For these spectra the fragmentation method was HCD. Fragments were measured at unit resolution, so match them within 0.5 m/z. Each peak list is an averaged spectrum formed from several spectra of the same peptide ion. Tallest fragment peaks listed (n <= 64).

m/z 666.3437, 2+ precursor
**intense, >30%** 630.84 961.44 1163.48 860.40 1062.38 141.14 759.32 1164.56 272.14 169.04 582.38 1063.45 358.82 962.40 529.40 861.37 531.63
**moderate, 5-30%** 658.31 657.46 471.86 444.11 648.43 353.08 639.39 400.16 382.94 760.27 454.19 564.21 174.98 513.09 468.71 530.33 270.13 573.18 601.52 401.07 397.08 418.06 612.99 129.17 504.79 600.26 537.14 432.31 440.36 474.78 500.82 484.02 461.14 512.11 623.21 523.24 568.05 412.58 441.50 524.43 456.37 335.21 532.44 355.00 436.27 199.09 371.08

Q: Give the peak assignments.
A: {"174.98": "y_1", "272.14": "y_2", "400.16": "y_3", "529.40": "y_4", "658.31": "y_5", "759.32": "y_6", "860.40": "y_7", "961.44": "y_8", "1062.38": "y_9", "531.63": "y_9 2+", "1163.48": "y_10", "582.38": "y_10 2+", "630.84": "y_11 2+", "169.04": "b_2", "270.13": "b_3", "371.08": "b_4", "573.18": "b_6", "353.08": "b_4-H2O", "454.19": "b_5-H2O", "141.14": "a_2", "444.11": "a_5", "657.46": "precursor-H2O 2+", "760.27": "y_6 isotope", "861.37": "y_7 isotope", "962.40": "y_8 isotope", "1063.45": "y_9 isotope", "1164.56": "y_10 isotope"}

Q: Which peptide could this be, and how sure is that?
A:
1. APTTTTTEEKPR	confident

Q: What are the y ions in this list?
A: y1, y2, y3, y4, y5, y6, y7, y8, y9, y10 and y11.

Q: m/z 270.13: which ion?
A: The m/z 270.13 peak is b_3, meaning the first 3 residues (APT), charge 1+.